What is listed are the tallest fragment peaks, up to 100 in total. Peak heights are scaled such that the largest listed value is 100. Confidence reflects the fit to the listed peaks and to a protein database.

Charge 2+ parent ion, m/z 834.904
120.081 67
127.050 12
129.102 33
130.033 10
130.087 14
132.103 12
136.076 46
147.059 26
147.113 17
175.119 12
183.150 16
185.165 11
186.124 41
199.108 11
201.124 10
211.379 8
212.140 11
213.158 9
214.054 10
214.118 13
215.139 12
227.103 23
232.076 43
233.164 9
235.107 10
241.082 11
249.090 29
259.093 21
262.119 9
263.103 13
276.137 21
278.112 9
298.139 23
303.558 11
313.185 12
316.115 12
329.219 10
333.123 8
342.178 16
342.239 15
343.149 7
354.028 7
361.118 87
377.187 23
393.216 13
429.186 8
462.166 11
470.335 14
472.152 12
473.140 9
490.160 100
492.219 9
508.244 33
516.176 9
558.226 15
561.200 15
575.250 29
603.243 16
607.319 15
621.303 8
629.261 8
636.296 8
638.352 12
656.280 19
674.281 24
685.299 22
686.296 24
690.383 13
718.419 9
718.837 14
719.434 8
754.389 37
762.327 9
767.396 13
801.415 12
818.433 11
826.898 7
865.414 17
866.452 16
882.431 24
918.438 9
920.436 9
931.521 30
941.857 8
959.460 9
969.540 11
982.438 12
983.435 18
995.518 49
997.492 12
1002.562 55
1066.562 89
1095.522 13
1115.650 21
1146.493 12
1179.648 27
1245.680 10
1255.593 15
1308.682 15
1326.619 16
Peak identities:
| m/z | ion |
|---|---|
| 120.08 | F immonium |
| 129.10 | y1-H2O |
| 130.09 | y1-NH3 |
| 147.06 | a1 |
| 147.11 | y1 |
| 232.08 | b2 |
| 313.19 | internal ALQ |
| 316.12 | internal GEE |
| 329.22 | y3-CH4SO |
| 333.12 | a3 |
| 361.12 | b3 |
| 393.22 | y3 |
| 462.17 | a4 |
| 472.15 | b4-H2O |
| 490.16 | b4 |
| 508.24 | y4 |
| 575.25 | a5 |
| 603.24 | b5 |
| 607.32 | y5 |
| 656.28 | b6-H2O |
| 674.28 | b6 |
| 690.38 | y6-CH4SO |
| 754.39 | y6 |
| 865.41 | y7-NH3 |
| 882.43 | y7 |
| 931.52 | y8-CH4SO |
| 995.52 | y8 |
| 1002.56 | y9-CH4SO |
| 1066.56 | y9 |
| 1115.65 | y10-CH4SO |
| 1179.65 | y10 |
| 1308.68 | y11 |
Best hit: C(+71.04)GEEIALQFVDM(+15.99)VK
Match confidence: secure
Modifications: propionamide on C1 and oxidation on M12; Elemental formula: C72H117N17O24S2; Monoisotopic mass: 1667.7899 Da; Intensity explained: 52%; Protein: D-3-phosphoglycerate dehydrogenase (PHGDH, Q5EAD2); Position in protein: 295-308; Organism: Bos taurus; Neutral mass: 1667.793 Da
Probable second peptide in the scan: TLHEGM(+15.99)PEAYNFDFITM(+15.99)KPIL/3 at m/z 833.73, with y1 132.10, b2 215.14, y3 342.24, y4 470.34, b6 685.30, y6 718.42

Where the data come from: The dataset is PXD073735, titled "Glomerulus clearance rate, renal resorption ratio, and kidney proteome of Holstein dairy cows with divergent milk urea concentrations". The biological material was derived from Bos taurus. Recorded for this sample: strain: German Holstein; material: kidney cortex and medulla; medium: total mixed ration, 15% crude protein. Proteolysis was carried out with trypsin. Instrument for these spectra: Q Exactive HF.